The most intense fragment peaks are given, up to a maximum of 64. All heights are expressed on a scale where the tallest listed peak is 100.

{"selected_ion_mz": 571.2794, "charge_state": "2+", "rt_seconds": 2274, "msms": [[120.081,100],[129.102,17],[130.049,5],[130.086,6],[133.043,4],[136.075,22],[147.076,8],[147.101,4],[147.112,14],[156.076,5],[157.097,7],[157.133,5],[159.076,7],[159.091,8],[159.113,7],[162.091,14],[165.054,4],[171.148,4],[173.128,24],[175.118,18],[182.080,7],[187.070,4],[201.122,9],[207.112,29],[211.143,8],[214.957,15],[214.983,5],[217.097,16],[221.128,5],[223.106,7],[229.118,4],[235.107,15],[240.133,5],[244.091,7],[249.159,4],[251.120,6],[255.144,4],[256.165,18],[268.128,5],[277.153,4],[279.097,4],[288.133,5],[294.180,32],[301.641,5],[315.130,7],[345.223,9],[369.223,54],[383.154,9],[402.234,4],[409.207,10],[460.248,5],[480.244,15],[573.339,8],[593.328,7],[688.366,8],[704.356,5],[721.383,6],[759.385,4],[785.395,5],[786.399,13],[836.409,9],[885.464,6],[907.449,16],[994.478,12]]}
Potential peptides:
- FSADQIADFK | 99%
Share of listed intensity explained: 48%
Observed mass: 1140.544 Da
Order taken from the database: none
Peak annotations:
* 120.081 = imm(F)
* 129.102 = y1-H2O+
* 130.086 = y1-NH3+
* 147.112 = y1+
* 159.076 = internal SA
* 187.070 = internal AD
* 207.112 = a2+
* 217.097 = b2-H2O+
* 235.107 = b2+
* 244.091 = internal DQ
* 277.153 = y2-NH3+
* 288.133 = b3-H2O+
* 294.180 = y2+
* 315.130 = internal ADQ
* 409.207 = y3+
* 480.244 = y4+
* 593.328 = y5+
* 704.356 = y6-NH3+
* 721.383 = y6+
* 836.409 = y7+
* 907.449 = y8+
* 994.478 = y9+

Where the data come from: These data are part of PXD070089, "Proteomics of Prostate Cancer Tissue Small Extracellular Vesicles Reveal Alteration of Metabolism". In terms of species, the sample is from Mus musculus. Sample conditions: material: prostate tissue small extracellular vesicles; extract: ultracentrifugation with iodixanol density cushion. Digestion enzyme: trypsin. Acquired on Q Exactive HF with HCD.